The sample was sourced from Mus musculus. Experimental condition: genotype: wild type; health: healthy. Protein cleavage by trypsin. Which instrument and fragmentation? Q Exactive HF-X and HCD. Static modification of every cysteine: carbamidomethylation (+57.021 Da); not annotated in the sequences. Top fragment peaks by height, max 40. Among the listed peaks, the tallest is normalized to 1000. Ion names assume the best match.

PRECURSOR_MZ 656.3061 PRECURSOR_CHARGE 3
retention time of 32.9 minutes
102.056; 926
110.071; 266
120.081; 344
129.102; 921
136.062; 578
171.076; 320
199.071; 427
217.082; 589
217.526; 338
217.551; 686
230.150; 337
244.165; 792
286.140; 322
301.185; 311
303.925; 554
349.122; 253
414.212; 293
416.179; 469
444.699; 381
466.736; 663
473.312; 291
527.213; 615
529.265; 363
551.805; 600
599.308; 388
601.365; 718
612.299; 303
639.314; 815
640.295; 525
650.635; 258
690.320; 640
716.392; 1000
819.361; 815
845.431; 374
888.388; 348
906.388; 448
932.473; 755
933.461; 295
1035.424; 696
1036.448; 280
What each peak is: a1 at 102.06 | F immonium at 120.08 | y1-18 at 129.10 | int. ES-18 at 199.07 | int. ES at 217.08 | int. TK at 230.15 | y2 at 244.17 | y6^2 at 301.19 | y8-18^2 at 414.21 | b8-18^2 at 444.70 | y9^2 at 466.74 | y4 at 473.31 | y6 at 601.37 | precursor-17^3 at 650.64 | b6 at 690.32 | y7 at 716.39 | b7 at 819.36 | y8 at 845.43 | b8-18 at 888.39 | b8 at 906.39 | y9 at 932.47 | b9 at 1035.42
Peptide call: ERAEGFESESEDGATKPK
Conf.: 99%
Competing matches: none
Precursor mass error: +2.5 ppm
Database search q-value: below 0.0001